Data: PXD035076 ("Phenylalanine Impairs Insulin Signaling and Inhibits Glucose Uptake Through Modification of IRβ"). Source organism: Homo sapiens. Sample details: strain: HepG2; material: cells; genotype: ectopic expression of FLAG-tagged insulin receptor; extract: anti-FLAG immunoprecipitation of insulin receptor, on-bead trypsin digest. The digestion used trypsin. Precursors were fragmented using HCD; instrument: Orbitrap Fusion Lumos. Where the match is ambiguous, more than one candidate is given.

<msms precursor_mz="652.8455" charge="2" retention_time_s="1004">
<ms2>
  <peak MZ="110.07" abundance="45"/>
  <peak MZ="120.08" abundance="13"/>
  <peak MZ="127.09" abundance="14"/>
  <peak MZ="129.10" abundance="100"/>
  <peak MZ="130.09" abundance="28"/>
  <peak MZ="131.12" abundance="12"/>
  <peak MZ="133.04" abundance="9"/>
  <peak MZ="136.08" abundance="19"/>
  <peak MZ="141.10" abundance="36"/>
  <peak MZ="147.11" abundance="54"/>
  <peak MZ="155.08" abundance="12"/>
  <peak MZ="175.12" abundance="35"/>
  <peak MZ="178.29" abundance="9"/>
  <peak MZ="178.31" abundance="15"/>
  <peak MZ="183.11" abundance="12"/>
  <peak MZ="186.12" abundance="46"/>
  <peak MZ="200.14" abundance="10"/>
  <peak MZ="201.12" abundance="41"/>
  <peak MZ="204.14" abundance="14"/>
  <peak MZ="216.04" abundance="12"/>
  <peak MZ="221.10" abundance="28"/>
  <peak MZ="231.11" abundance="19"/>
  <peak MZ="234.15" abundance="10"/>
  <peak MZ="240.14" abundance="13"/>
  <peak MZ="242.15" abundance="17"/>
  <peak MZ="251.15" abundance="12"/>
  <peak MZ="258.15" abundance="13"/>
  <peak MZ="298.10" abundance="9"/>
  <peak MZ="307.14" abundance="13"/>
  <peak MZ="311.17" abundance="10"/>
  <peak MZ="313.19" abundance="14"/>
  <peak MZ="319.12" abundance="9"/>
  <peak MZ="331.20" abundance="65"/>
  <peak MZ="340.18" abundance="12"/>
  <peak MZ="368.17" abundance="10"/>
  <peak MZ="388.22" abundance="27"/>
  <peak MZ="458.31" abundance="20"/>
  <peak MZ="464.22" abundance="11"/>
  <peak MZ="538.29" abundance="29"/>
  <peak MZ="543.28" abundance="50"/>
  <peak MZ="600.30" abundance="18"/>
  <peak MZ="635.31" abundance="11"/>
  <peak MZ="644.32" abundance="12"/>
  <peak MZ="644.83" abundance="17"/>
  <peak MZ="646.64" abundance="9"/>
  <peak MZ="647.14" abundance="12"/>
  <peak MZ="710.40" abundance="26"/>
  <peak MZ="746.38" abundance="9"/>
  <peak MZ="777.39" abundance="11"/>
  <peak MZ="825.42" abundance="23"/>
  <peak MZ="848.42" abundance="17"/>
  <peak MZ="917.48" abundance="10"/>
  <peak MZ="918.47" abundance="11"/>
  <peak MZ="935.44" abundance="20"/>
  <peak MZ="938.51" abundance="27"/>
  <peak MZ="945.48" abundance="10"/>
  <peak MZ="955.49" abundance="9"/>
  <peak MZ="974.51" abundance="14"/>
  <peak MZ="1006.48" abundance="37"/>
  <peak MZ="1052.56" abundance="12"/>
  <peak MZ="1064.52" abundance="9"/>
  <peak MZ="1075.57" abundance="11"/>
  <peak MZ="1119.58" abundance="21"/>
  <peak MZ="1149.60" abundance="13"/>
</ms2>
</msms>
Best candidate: [Carbamidomethyl]-KLASAAYPDPSK
Estimated probability: 0.45
Alternatives: K[Carbamidomethyl]LASAAYPDPSK [0.45]
These differ only in where the modification sits.
Source protein: Tyrosine--tRNA ligase, cytoplasmic (YARS1, P54577); Residues: 335-346; Protein's organism: Homo sapiens
Assignments for the leading candidate: 147.11 -> y(1) | 234.15 -> y(2) | 331.20 -> y(3) | 543.28 -> y(5) | 777.39 -> y(7) | 848.42 -> y(8) | 935.44 -> y(9) | 1006.48 -> y(10) | 1119.58 -> y(11) | 186.12 -> b(1) | 974.51 -> b(9) | 129.10 -> y(1)-H2O | 130.09 -> y(1)-NH3 | 313.19 -> y(3)-H2O | 644.32 -> precursor-NH3²⁺ | 136.08 -> imm Y | 644.83 -> precursor-NH3²⁺ isotope